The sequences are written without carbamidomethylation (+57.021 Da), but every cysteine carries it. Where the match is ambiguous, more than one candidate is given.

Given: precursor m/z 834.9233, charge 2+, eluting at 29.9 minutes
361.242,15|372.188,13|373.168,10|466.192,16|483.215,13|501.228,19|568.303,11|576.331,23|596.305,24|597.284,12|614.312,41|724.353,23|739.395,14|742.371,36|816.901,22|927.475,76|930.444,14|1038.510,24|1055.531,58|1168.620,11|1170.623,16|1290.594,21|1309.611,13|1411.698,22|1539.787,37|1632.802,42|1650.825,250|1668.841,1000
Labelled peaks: {"y3": 361.242, "internal-KDQ": 372.188, "b3": 373.168, "internal-TSYN": 466.192, "b4-H2O": 483.215, "b4": 501.228, "y5": 576.331, "b5-H2O": 596.305, "b5-NH3": 597.284, "b5": 614.312, "b6-H2O": 724.353, "y6": 739.395, "b6": 742.371, "y8": 927.475, "b8": 930.444, "y9-NH3": 1038.510, "y9": 1055.531, "y10": 1168.620, "b11-H2O": 1290.594, "y12": 1411.698, "y13": 1539.787, "parent": 1668.841}
Putative peptide: EKDQLQTSYNTLTK
ID confidence: highly likely
Alternative assignments: EKDQIQTSYNTLTK, less likely
Mods: none
Precursor error: -2.7 ppm
Share of listed intensity explained: 81%
Bonds covered: 9 of 13
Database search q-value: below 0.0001

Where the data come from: Digestion enzyme: trypsin. Spectra from timsTOF Pro.